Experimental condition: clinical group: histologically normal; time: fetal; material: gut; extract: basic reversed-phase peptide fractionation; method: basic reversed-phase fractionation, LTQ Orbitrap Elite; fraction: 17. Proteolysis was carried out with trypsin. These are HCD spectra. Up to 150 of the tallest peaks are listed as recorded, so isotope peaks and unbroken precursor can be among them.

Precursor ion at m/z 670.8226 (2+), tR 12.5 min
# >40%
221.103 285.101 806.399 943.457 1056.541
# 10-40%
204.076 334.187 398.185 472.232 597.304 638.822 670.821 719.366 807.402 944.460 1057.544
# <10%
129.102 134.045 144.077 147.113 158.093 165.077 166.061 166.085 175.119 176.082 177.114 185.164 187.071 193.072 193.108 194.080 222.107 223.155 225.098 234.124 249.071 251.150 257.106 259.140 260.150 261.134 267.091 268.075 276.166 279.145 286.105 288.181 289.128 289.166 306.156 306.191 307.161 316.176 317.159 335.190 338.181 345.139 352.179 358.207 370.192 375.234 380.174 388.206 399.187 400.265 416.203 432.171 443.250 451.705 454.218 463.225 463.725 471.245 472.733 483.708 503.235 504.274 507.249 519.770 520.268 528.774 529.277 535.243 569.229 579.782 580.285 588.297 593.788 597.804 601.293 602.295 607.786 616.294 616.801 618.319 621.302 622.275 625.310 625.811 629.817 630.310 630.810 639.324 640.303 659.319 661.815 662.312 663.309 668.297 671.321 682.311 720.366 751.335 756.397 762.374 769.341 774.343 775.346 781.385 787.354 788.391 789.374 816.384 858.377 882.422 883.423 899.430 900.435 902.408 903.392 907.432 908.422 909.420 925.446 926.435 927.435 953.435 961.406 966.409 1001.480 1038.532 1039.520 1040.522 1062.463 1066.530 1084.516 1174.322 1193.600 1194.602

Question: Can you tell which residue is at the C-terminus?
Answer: Arginine, written R.

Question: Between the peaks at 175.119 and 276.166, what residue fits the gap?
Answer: Taking the difference yields 101.047, in agreement with threonine (T), residue mass 101.048.

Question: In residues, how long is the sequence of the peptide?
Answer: Length: 11 residues.

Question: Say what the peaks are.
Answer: y8 943.457, b2-CH4SO 221.103, y7 806.399, y9 1056.541, b2 285.101, y8 M+1 944.460, b3 398.185, b3-CH4SO 334.187, y9 M+1 1057.544, parent-CH4SO 2+ 638.822, y6 719.366, y7 M+1 807.402, parent 2+ 670.821, y8 2+ 472.232, y10 2+ 597.304, y1 175.119, internal HI 251.150, y8-H2O 925.446, parent-CH4SO 2+ M+1 639.324, parent 2+ M+1 671.321, y3 375.234, y8-NH3 926.435, internal HI-CO 223.155, a2 257.106, y9 2+ 528.774, y10 2+ M+1 597.804, b2-H2O 267.091, y8-H2O 2+ 463.225, y5 618.319, b2-CH4SO M+1 222.107, b3 M+1 399.187, y10 1193.600, y9-NH3 1039.520, y2-NH3 259.140, y2 276.166, a3 370.192, b3-H2O 380.174, y9-H2O 2+ 519.770, y8 2+ M+1 472.733, internal HS 225.098, y7-H2O 788.391, a4 507.249, b8 2+ 483.708, b4 535.243, b4-CH4SO 471.245, b2 M+1 286.105, y6 M+1 720.366, y4 504.274, y9-H2O 1038.532, y9 2+ M+1 529.277, y7-NH3 789.374, b3-CH4SO M+1 335.190, internal STNE 432.171, y8-NH3 M+1 927.435, b8 966.409, b9-CH4SO 1001.480, b8-CH4SO 902.408, y9-NH3 M+1 1040.522, internal TNE 345.139, y3-NH3 358.207, y1-NH3 158.093, b5 622.275, y10-H2O 2+ 588.297, parent-H2O 2+ 661.815, internal IHS 338.181, y10 M+1 1194.602, parent-H2O 2+ M+1 662.312, y9-H2O 2+ M+1 520.268, y8-H2O 2+ M+1 463.725, internal HIH 388.206, y5-NH3 601.293

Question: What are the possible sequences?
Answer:
1. M(ox)HIHSTNEVTR (99%)

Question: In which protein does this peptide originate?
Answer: Putative N-acetylated-alpha-linked acidic dipeptidase (FOLH1B, Q9HBA9), residues 36 to 46 (shared; other genes: 1).

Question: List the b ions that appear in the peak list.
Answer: b2, b3, b4, b5 and b8.

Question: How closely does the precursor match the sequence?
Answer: The error is +0.3 ppm, given a calculated m/z of 670.8224.

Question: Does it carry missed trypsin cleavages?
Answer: No missed sites.